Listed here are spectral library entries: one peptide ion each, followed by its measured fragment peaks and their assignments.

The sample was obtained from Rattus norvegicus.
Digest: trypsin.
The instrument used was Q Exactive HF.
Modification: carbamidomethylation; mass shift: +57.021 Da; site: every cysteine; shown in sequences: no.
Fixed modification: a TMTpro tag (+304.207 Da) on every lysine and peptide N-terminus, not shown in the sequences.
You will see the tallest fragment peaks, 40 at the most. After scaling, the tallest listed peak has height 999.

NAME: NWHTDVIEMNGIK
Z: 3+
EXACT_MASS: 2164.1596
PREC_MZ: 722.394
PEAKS
110.071, 79 <imm H> / 222.103, 24 / 230.170, 29 / 305.214, 29 <tag ion> / 419.257, 60 <b1>
451.320, 273 <y1> / 564.404, 60 <y2> / 577.342, 38 <a2> / 605.337, 106 <b2> / 621.426, 156 <y3>
714.401, 236 <a3> / 718.442, 34 <y4-NH3> / 735.469, 140 <y4> / 742.396, 183 <b3> / 797.439, 26
799.416, 21 / 815.448, 23 <a4> / 825.432, 23 <b4-H2O> / 843.443, 117 <b4> / 849.482, 23 <y5-NH3>
866.509, 102 <y5> / 868.474, 21 / 914.443, 35 / 940.460, 217 <b5-H2O> / 958.470, 999 <b5>
978.529, 30 <y6-NH3> / 995.552, 93 <y6> / 1011.533, 70 / 1029.543, 266 <a6> / 1039.527, 64 <b6-H2O>
1057.538, 447 <b6> / 1108.636, 39 <y7> / 1124.617, 22 / 1142.627, 42 <a7> / 1152.610, 25 <b7-H2O>
1170.623, 125 <b7> / 1281.654, 37 <b8-H2O> / 1299.665, 198 <b8> / 1601.775, 22 <b11> / 2010.042, 21
Confidence in the match: 0.99

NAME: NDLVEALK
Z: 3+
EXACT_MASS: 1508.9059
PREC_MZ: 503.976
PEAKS
110.071, 83 / 120.081, 395 / 136.076, 43 / 229.118, 41 <int DL> / 230.170, 67
305.215, 138 <tag ion> / 323.225, 45 / 376.252, 143 / 388.288, 49 / 404.283, 67
418.299, 265 / 419.258, 41 <b1> / 440.284, 43 / 451.320, 999 <y1> / 468.278, 162
476.316, 57 / 515.351, 61 / 522.357, 75 / 534.285, 604 <b2> / 564.404, 227 <y2>
597.321, 198 / 598.324, 330 / 598.388, 116 / 599.391, 130 / 606.357, 40
619.374, 59 <a3> / 635.442, 157 <y3> / 647.369, 684 <b3> / 670.430, 82 / 676.432, 128
683.411, 50 / 710.405, 82 / 711.407, 279 / 725.488, 42 / 746.435, 252 <b4>
764.484, 107 <y4> / 839.448, 45 / 840.451, 192 / 875.480, 117 <b5> / 946.517, 51 <b6>
Confidence in the match: 0.99